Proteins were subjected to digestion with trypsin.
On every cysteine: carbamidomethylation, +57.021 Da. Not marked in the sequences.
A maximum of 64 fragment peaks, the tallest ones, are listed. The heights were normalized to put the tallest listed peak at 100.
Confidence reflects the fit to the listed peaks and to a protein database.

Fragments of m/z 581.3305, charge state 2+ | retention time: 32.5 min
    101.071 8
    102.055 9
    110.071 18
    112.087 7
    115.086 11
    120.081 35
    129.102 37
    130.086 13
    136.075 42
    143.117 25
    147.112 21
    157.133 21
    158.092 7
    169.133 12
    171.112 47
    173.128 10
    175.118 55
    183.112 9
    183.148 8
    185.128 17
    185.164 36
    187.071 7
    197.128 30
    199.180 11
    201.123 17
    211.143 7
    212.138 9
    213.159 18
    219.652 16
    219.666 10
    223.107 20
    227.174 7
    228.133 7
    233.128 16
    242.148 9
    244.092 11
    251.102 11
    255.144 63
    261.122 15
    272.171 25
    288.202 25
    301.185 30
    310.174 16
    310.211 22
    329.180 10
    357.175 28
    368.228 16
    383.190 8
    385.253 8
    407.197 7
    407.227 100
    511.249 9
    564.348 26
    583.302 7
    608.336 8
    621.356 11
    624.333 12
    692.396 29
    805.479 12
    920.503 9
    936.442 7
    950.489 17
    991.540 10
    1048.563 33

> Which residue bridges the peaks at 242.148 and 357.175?
The gap amounts to 115.027; the matching residue is aspartate (D) at residue mass 115.027.

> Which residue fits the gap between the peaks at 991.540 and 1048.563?
It works out to 57.023, which fits glycine (G) (residue mass 57.021).

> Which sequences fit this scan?
IGADIATIPYK [confident, 99%]

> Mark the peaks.
y1-H2O	129.10
y1-NH3	130.09
imm. Y	136.08
a2	143.12
y1	147.11
b2	171.11
b3	242.15
int. GAD	244.09
y2	310.17
a4	329.18
b4	357.18
y3	407.23
y5	621.36
b7-H2O	624.33
y6	692.40
y7	805.48
y8	920.50
y9	991.54
y10	1048.56